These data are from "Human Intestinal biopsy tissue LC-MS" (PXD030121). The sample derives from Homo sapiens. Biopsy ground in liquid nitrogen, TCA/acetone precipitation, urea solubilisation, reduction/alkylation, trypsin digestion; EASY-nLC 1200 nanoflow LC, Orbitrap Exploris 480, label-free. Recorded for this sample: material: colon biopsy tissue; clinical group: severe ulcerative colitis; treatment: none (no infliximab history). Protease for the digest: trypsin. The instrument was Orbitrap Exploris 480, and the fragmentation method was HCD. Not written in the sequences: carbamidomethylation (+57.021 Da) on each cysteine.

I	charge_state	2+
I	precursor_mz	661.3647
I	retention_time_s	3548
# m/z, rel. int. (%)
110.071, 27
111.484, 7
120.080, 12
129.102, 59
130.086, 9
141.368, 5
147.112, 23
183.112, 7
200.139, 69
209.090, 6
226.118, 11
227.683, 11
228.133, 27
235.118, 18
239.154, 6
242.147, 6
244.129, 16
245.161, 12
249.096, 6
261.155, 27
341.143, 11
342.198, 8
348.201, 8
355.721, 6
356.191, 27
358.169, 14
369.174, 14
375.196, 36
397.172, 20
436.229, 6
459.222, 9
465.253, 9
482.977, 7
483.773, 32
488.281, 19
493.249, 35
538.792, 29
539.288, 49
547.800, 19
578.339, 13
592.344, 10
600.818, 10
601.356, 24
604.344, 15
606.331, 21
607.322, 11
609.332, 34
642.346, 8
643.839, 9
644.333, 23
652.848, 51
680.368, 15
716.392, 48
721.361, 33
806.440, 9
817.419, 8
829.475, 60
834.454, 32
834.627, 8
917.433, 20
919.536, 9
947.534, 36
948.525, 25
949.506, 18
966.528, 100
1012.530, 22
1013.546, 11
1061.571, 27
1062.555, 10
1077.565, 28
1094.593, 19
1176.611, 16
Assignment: NLQHLDLLNNK, confident, 99%
Modified residues: none
Elemental formula: C57H96N18O18
Calculated mass: 1320.7150 Da
Mass error: -0.1 ppm
Intensity explained: 71%
Bonds covered: 10 of 10
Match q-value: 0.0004
From protein: Leucine-rich repeat-containing protein 59 (LRRC59, Q96AG4)
Protein positions: 86-96
Organism: Homo sapiens
Observed mass: 1320.715 Da
Specificity: one end was not made by the enzyme
Assignments:
mz,ion
110.071,imm H
129.102,y1-H2O
130.086,y1-NH3
147.112,y1
200.139,a2
228.133,b2
242.147,int(LQ)
244.129,y2-NH3
261.155,y2
356.191,b3
358.169,y3-NH3
375.196,y3
465.253,a4
483.773,y8++
488.281,y4
493.249,b4
538.792,y9-H2O++
539.288,y9-NH3++
547.800,y9++
578.339,a5
604.344,y10++
606.331,b5
652.848,p-NH3++
716.392,y6
721.361,b6
817.419,b7-NH3
829.475,y7
834.454,b7
919.536,a8
947.534,b8
948.525,y8-H2O
949.506,y8-NH3
966.528,y8
1061.571,b9
1077.565,y9-NH3
1094.593,y9